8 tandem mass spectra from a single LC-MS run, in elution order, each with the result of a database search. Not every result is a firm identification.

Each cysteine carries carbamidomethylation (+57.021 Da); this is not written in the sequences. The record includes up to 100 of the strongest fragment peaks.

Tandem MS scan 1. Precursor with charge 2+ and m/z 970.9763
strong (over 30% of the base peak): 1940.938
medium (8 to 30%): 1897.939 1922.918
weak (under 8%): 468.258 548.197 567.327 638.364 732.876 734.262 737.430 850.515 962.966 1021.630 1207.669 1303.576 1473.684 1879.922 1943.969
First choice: MTDEAGEDAK(+43.01)LVAVPHSK [0.40] / other [0.60]
Peak assignments: 1940.938 -> precursor; 468.258 -> y4; 638.364 -> y6; 1473.684 -> b14; 1303.576 -> b12; 567.327 -> y5; 734.262 -> b7; 1207.669 -> y11; 737.430 -> y7; 1021.630 -> y9; 850.515 -> y8; 548.197 -> b5

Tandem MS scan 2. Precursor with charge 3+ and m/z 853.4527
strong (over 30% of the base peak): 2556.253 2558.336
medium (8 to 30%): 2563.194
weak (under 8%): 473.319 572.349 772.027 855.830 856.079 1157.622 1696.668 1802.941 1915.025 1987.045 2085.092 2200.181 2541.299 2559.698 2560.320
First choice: NMINVALNN(+0.98)GTLQHPVKGVHTGSR [0.25] / NMINVALNNGTLQHPVKGVHTGSR with an M+1 precursor [0.10] / other [0.65]
Peak assignments (top candidate): 2558.336 -> precursor; 1987.045 -> y19; 2200.181 -> y21; 1802.941 -> y17; 1157.622 -> y11-NH3

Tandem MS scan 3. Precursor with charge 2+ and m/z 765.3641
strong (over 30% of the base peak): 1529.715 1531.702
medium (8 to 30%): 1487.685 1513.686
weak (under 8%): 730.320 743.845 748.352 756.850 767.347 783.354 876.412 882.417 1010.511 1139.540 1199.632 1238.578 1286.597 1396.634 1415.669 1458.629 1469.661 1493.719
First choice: (+43.01)-AEFEKVESQYEK [0.40] / other [0.60]
Peak assignments: 1529.715 -> precursor; 756.850 -> precursor-NH3++; 1415.669 -> y11; 882.417 -> y7; 1010.511 -> y8; 783.354 -> y6; 876.412 -> b7; 1139.540 -> y9

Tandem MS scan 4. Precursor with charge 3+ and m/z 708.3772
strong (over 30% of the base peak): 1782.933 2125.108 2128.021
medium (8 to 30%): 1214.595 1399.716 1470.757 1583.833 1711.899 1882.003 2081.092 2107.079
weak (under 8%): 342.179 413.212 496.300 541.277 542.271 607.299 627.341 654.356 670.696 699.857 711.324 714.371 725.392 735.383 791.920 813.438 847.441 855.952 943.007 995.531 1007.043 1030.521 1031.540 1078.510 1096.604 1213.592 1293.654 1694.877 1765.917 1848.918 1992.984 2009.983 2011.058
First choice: (+43.01)-AQVAQIAGKPSSEVSMIHAR [0.35] / other [0.65]
Peak assignments: 1214.595 -> y11 13C; 714.371 -> y6; 1213.592 -> y11; 342.179 -> b3; 735.383 -> y14++; 413.212 -> b4; 654.356 -> b6; 855.952 -> y16++; 791.920 -> y15++; 699.857 -> y13++; 813.438 -> y7; 1293.654 -> b13-NH3; 725.392 -> b7; 607.299 -> y11++; 627.341 -> y5; 847.441 -> y16-NH3++; 541.277 -> b5; 496.300 -> y4

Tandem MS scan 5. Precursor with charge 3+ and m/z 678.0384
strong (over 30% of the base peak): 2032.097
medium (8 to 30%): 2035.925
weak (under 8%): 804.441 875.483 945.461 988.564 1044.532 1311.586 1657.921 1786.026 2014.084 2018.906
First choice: MN(+0.98)KTQLIDVIAEKAELSK [0.85] / other [0.15]
Chemical formula: C88H154N22O30S
Peak assignments: 2032.097 -> precursor; 1657.921 -> y15; 945.461 -> b8; 1786.026 -> y16; 875.483 -> y8; 1044.532 -> b9; 804.441 -> y7; 988.564 -> y9

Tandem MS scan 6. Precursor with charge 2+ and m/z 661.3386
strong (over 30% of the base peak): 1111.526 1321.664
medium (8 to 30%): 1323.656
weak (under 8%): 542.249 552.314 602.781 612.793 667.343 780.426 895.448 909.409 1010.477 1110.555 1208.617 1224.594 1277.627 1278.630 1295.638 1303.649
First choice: PITDDLDIYTR [0.99]
Chemical formula: C58H92N14O21
Peak assignments: 1321.664 -> precursor; 1111.526 -> y9; 1010.477 -> y8; 780.426 -> y6; 667.343 -> y5; 1224.594 -> y10; 895.448 -> y7; 552.314 -> y4; 542.249 -> b5

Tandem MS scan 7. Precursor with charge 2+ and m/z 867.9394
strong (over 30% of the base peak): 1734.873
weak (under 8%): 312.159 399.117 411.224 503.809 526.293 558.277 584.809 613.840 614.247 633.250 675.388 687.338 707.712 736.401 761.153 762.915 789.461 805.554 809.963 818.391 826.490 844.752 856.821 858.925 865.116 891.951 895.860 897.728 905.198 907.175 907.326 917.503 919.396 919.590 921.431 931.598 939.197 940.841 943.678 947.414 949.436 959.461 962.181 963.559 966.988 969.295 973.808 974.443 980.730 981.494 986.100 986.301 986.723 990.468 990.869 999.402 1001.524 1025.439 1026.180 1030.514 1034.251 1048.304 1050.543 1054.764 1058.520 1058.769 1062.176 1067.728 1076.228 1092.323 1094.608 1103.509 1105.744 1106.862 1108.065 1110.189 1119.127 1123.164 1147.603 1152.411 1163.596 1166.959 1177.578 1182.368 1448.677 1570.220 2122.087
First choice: PVDVFEMELSDKAVR [0.45] / other [0.55]
Peak assignments: 1734.873 -> precursor; 1177.578 -> y10; 818.391 -> b7; 917.503 -> y8; 411.224 -> b4; 687.338 -> b6; 858.925 -> precursor-H2O++; 947.414 -> b8; 312.159 -> b3; 675.388 -> y6

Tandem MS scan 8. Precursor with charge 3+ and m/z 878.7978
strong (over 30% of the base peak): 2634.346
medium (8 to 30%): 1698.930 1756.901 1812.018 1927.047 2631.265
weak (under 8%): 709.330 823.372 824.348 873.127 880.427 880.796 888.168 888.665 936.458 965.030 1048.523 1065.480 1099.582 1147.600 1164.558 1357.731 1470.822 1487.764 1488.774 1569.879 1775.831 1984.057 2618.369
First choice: SKGEELFTGVVPILVELD(-18.01)GDVNGHK [0.20] / SKGEELFTGVVPILVELDGD(-18.01)VNGHK [0.15] / other [0.65]
Peak assignments (top candidate): 1812.018 -> b17; 1698.930 -> b16; 1569.879 -> b15; 1147.600 -> b11; 1470.822 -> b14; 936.458 -> y9; 709.330 -> y7-NH3; 873.127 -> precursor-NH3+++; 1048.523 -> b10; 823.372 -> y8; 1164.558 -> y11; 1357.731 -> b13; 1065.480 -> y10; 1487.764 -> y14

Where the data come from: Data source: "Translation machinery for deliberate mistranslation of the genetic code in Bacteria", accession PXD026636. The material is from Escherichia coli. Conditions of this sample: material: affinity-purified GFP-mCherry reporter protein; extract: trypsin and chymotrypsin digest. For digestion, trypsin was used. Instrument = timsTOF Pro.